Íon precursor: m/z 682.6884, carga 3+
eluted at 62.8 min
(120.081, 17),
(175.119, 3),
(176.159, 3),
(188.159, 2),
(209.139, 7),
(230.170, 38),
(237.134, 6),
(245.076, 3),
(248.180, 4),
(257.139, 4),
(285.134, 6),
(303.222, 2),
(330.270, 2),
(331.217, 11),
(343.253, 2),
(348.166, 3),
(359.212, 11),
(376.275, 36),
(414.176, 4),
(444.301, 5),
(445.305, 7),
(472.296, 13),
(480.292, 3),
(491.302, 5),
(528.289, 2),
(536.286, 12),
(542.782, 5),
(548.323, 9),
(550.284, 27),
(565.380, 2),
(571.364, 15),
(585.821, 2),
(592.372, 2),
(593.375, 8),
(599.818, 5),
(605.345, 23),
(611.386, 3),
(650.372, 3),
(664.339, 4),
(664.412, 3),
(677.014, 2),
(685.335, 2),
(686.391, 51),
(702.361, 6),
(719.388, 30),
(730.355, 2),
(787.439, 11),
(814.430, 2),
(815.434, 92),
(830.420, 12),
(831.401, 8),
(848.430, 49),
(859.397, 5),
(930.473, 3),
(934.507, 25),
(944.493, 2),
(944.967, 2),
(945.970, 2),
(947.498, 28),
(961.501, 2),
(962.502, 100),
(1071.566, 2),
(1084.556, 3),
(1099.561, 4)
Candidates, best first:
* [TMT6plex]-ELVDEFHVENGGDK[TMT6plex] [99%]
Modified residues: a TMT 6/10/11-plex tag on the N-terminus and a TMT 6/10/11-plex tag on K14
Molecular formula: C84[13C]8H142N20[15N]2O30
Calculated mass: 2045.0471 Da
Precursor error: -1.8 ppm
From protein: Maltase A1 (Mal-A1, P07190)
Protein's organism: Drosophila melanogaster
Precursor neutral mass: 2045.043 Da
Order taken from the database: none
Labelled peaks: F immonium at 120.081, internal HV-CO at 209.139, cleaved tag at 230.170, internal HV at 237.134, internal DE at 245.076, internal FH-CO at 257.139, internal FH at 285.134, a1 at 331.217, b1 at 359.212, y1 at 376.275, internal EFH at 414.176, a2 at 444.301, b2 at 472.296, y2 at 491.302, y8++ at 542.782, y3 at 548.323, b7++ at 550.284, b3 at 571.364, b8++ at 599.818, y4 at 605.345, b9++ at 664.339, p-NH3+++ at 677.014, b4 at 686.391, y5-NH3 at 702.361, y5 at 719.388, a5 at 787.439, b5 at 815.434, y6-H2O at 830.420, y6-NH3 at 831.401, y6 at 848.430, y7-NH3 at 930.473, a6 at 934.507, b6-H2O at 944.493, y7 at 947.498, b6 at 962.502, a7 at 1071.566, y8 at 1084.556, b7 at 1099.561

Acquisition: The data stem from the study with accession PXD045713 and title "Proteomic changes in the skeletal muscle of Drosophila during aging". The sample was prepared from Drosophila melanogaster. The proteins underwent trypsin digestion. The instrument in this experiment was Orbitrap Fusion; ions were fragmented by HCD.